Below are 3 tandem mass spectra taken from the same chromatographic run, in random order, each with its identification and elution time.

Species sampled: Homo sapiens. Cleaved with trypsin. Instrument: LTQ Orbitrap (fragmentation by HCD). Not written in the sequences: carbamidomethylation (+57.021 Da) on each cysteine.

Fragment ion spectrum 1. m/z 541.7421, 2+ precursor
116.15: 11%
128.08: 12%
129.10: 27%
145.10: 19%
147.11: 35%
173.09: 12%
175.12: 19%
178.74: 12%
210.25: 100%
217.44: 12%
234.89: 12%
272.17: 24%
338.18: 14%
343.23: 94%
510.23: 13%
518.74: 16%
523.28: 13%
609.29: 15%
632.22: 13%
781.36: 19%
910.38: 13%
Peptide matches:
1) TAEGDVGDYR (99%)
Annotation:
145.10 a2
173.09 b2
175.12 y1
338.18 y2
510.23 y4
609.29 y5
781.36 y7
910.38 y8
tR = 23.1 min

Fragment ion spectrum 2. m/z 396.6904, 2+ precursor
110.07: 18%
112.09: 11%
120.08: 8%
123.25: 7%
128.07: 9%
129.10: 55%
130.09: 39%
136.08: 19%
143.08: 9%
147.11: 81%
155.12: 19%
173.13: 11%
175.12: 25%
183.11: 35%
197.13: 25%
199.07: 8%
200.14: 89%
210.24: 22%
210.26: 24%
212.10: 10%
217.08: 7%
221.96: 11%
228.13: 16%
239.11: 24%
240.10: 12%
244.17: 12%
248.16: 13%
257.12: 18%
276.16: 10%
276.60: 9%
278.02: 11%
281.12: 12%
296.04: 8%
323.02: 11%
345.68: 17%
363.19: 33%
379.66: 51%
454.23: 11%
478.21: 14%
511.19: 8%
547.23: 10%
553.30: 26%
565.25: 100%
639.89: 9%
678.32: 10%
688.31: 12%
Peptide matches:
1) NLSDSEK (99%)
Annotation:
129.10 y1-H2O
130.09 y1-NH3
147.11 y1
200.14 a2
228.13 b2
276.16 y2
363.19 y3
478.21 y4
547.23 y5-H2O
565.25 y5
678.32 y6
tR = 11.8 min

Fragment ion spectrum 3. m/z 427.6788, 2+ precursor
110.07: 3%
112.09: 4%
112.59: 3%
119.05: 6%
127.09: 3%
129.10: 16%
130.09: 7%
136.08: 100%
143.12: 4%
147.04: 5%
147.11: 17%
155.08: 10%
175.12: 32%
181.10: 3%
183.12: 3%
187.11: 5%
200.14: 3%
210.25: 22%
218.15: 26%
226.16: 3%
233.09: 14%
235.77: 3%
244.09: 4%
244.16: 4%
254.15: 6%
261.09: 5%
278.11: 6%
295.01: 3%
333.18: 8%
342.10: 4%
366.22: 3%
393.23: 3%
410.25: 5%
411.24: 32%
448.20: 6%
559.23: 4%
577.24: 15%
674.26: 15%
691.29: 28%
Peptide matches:
1) YNEDDAK (99%)
Annotation:
129.10 y1-H2O
130.09 y1-NH3
136.08 imm(Y)
147.11 y1
200.14 y2-H2O
218.15 y2
244.09 internal NE
261.09 b2-NH3
278.11 b2
333.18 y3
448.20 y4
559.23 y5-H2O
577.24 y5
674.26 y6-NH3
691.29 y6
tR = 11.0 min